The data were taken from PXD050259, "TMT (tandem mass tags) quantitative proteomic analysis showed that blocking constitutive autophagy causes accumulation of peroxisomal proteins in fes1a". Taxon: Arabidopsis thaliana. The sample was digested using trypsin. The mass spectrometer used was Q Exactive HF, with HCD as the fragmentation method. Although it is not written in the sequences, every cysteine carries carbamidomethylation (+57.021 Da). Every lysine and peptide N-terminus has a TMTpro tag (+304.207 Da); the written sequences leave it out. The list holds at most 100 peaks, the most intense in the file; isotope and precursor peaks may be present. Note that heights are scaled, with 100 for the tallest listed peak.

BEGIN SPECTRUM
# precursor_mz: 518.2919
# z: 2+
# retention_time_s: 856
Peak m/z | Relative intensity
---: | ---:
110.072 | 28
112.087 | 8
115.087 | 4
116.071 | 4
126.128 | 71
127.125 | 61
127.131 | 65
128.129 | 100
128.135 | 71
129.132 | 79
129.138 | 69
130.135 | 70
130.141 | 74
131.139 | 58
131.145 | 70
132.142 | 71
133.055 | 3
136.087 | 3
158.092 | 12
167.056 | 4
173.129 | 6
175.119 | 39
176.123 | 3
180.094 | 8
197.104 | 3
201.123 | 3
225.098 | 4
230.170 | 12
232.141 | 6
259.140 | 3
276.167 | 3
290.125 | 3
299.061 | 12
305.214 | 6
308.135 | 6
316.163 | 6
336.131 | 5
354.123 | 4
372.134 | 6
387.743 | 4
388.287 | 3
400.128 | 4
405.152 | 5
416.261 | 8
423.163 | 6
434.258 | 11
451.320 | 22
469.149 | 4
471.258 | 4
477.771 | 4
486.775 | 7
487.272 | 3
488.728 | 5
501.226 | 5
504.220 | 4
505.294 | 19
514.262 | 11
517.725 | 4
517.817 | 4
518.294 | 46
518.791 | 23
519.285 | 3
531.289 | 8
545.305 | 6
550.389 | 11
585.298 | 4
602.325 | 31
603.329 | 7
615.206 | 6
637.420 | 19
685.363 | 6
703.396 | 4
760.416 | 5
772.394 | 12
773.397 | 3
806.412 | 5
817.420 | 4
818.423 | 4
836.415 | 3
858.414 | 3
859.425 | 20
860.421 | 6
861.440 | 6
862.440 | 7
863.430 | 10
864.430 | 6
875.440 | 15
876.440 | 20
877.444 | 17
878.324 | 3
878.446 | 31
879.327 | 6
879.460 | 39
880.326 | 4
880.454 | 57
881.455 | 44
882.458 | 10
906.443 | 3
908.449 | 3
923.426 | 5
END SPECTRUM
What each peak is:
128.129: reporter ion
129.132: reporter ion
130.141: reporter ion
126.128: reporter ion
128.135: reporter ion
132.142: reporter ion
131.145: reporter ion
130.135: reporter ion
129.138: reporter ion
127.131: reporter ion
127.125: reporter ion
131.139: reporter ion
518.294: parent^2
175.119: y1
602.325: y6
518.791: parent^2 isotope
505.294: b2
158.092: y1-NH3
434.258: b1
514.262: y5-NH3
531.289: y5
112.087: immonium R-NH3
603.329: y6 isotope
305.214: intact tag
316.163: y3-NH3
760.416: b5
585.298: y6-NH3
703.396: b4
259.140: y2-NH3
276.167: y2
176.123: y1 isotope
Hits: {"EAPTGTR": "strong"}
Elemental formula: C37[13C]7H75N11[15N]2O15
Precursor mass error: +1.1 ppm
Matched intensity: 64%
Bonds covered: 5 of 6
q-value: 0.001
Observed mass: 1034.569 Da